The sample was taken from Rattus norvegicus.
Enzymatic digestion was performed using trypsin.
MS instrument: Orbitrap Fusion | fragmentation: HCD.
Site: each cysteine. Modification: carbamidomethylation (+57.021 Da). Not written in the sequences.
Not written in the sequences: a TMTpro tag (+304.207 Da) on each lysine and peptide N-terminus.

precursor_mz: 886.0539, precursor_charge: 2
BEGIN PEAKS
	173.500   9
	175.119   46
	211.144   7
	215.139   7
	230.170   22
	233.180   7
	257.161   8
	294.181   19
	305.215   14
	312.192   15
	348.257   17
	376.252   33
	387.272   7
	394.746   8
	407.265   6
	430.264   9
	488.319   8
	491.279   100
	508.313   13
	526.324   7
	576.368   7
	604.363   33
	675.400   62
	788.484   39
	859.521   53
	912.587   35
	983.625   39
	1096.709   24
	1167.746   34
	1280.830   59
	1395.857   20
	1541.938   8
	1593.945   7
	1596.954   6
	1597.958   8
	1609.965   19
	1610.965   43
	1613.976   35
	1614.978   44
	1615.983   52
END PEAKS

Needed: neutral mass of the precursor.
(m/z − 1.00728) × 2 = 1770.093 Da.

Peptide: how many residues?
Peptide length = 14 residues.

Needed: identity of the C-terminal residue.
The residue is arginine (R).

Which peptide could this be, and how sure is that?
1. ADIAIAPLTITLVR (confidence 99%)

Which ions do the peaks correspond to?
| m/z | ion |
|---|---|
| 175.119 | y(1)+ +R |
| 387.272 | y(3)+ +LV |
| 488.319 | y(4)+ +T |
| 912.587 | y(8)+ |
| 983.625 | y(9)+ +A |
| 1096.709 | y(10)+ +I |
| 1167.746 | y(11)+ +A |
| 1280.830 | y(12)+ +I |
| 1395.857 | y(13)+ +D |
| 376.252 | b(1)+ +A |
| 491.279 | b(2)+ +D |
| 604.363 | b(3)+ +I |
| 675.400 | b(4)+ +A |
| 788.484 | b(5)+ +I |
| 859.521 | b(6)+ +A |
| 257.161 | y(2)-NH3+ |
| 348.257 | a(1)+ |
| 576.368 | a(3)+ |
| 211.144 | int. PL |
| 215.139 | int. LT |
| 294.181 | int. PLT-H2O |
| 312.192 | int. PLT |
| 526.324 | int. PLTIT |
| 305.215 | cleaved tag |